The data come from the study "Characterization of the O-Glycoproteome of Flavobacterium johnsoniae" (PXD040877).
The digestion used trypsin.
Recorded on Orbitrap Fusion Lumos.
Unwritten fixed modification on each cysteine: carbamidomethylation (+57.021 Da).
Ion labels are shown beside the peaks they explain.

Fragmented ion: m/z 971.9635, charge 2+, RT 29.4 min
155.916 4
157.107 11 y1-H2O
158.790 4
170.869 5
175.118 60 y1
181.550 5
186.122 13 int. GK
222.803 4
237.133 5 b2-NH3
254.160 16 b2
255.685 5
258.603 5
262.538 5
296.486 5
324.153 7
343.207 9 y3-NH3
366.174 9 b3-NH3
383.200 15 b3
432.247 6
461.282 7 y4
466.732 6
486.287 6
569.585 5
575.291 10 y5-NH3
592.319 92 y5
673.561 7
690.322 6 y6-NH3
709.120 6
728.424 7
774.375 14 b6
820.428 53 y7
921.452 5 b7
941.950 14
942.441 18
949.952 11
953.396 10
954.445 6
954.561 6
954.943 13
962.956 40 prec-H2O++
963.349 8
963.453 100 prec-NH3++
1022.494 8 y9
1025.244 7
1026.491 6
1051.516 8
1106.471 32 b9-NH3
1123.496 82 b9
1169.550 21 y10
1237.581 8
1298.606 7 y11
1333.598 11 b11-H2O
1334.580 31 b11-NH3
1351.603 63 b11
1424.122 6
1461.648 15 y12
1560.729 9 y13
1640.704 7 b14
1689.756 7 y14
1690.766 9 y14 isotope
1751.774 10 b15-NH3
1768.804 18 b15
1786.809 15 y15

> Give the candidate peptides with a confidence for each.
RPEVYEFSDIDMTGKR
How sure: almost certain

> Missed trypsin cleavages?
Count: 1. Location: after K15.

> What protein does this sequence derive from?
Asparagine synthetase B (Fjoh_0035, A5FNZ7), residues 278 to 293.